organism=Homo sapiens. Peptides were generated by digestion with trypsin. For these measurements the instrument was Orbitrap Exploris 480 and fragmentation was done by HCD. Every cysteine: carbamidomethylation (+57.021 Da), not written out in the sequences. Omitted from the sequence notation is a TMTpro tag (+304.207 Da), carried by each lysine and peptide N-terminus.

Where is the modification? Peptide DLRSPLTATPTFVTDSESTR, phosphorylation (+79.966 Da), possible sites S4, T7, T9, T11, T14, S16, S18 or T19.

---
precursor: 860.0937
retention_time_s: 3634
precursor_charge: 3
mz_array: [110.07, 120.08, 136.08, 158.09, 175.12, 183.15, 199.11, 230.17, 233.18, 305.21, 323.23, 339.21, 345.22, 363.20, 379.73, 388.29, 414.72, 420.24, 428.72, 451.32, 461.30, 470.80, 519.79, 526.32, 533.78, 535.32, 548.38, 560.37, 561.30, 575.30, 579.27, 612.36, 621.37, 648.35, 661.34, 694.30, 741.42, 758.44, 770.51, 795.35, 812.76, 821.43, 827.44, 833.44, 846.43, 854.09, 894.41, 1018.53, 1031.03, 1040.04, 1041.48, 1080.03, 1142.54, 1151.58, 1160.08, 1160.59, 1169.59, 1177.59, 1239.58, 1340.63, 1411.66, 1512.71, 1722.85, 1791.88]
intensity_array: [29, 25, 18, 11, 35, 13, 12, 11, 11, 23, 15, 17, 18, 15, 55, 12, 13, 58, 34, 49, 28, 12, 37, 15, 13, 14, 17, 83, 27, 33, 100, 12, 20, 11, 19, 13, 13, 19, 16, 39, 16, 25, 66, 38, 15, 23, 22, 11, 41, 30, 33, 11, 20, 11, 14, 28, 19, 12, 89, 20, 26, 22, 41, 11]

The site is S4: DLRS[+79.9663]PLTATPTFVTDSESTR. Checked against b4++ at 428.72, y14 at 1512.71 and y16 at 1722.85: S4 fits, no fit for T7. Judged by b4++ at 428.72, y13 at 1411.66 and y16 at 1722.85, the fit is to S4 and not to T9. S4, not T11, is consistent with b4++ at 428.72, y11 at 1239.58 and y16 at 1722.85.

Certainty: 99%
Fragment ions: y5 at 579.27, y11 at 1239.58, prec-H3PO4+++ at 827.44, b1 at 420.24, b4-H3PO4++ at 379.73, y16 at 1722.85, y19-H3PO4++ at 1031.03, y7 at 795.35, y1 at 175.12, b4++ at 428.72, b7-H2O++ at 575.30, y9 at 1041.48, y13 at 1411.66, imm. F at 120.08, tag ion at 305.21, prec-H2O+++ at 854.09, y14 at 1512.71, y8 at 894.41, b9-H3PO4++ at 621.37, y10 at 1142.54, y12 at 1340.63, b4-H3PO4 at 758.44, b9-H2O++ at 661.34, b3++ at 345.22, y3 at 363.20, b7-H3PO4++ at 535.32, y6 at 694.30, b6++ at 533.78, internal TP at 199.11, y1-NH3 at 158.09, y17-H3PO4 at 1791.88, y19++ at 1080.03